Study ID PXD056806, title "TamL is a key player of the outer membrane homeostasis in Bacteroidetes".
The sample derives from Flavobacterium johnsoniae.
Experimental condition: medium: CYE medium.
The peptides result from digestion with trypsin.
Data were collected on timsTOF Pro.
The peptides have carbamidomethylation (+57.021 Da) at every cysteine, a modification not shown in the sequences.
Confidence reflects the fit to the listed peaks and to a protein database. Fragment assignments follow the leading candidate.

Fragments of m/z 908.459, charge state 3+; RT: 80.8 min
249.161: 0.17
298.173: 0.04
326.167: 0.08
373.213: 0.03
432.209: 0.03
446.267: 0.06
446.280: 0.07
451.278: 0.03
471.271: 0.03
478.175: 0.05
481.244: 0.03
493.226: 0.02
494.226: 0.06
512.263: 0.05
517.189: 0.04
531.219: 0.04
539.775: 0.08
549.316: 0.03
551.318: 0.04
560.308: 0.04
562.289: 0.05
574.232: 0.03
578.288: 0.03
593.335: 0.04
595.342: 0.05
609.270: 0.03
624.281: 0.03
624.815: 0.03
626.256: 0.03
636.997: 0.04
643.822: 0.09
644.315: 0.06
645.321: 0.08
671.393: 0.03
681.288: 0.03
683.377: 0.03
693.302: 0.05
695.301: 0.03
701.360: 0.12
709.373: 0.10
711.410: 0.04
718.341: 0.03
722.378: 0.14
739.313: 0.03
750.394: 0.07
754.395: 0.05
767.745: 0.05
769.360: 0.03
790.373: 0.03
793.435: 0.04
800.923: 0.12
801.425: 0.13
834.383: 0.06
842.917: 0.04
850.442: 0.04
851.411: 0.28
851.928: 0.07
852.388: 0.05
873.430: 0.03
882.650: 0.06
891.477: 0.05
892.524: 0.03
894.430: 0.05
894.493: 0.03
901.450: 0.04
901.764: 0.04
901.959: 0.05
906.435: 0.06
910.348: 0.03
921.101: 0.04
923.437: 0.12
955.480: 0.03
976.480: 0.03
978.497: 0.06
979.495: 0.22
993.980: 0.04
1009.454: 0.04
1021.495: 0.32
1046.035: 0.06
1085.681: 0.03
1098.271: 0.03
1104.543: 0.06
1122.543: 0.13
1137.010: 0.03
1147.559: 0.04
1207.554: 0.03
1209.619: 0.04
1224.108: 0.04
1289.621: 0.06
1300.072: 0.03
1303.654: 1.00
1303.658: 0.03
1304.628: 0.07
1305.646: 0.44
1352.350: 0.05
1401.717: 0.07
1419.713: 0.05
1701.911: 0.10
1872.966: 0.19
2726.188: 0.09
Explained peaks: 446.267 -> y4, 593.335 -> y5, 722.378 -> y6, 979.495 -> y8, 539.775 -> y9++, 1304.628 -> y11, 709.373 -> y12++, 801.425 -> y14++, 851.928 -> y15++, 901.450 -> y16++, 1224.108 -> y23++, 493.226 -> b4, 624.281 -> b5, 681.288 -> b6, 851.411 -> b8, 1021.495 -> b10, 1122.543 -> b11, 1419.713 -> b14, 1872.966 -> b18, 834.383 -> y7-NH3, 481.244 -> y8-H2O++, 643.822 -> y11-H2O++, 644.315 -> y11-NH3++, 842.917 -> y15-H2O++, 1104.543 -> b11-H2O, 1401.717 -> b14-H2O, 249.161 -> a2, 298.173 -> int. VTP, 326.167 -> int. PEV, 901.959 -> y16++ isotope
Top candidate: YITDMGGIAVTPSIPEVQQ[Deamidated]EFASLR
Assignment confidence: probable
Alternative assignments: YITDMGGIAVTPSIPEVQ[Deamidated]QEFASLR (outside chance)
Modifications: deamidation on Q19
Monoisotopic mass: 2722.3524 Da
Intensity explained: 38%
Cleavages seen: 16 of 24
Stretches of unproven order: Y1-I2, T3-D4, G7-I8, P12-S13, P15-E16, A22-R25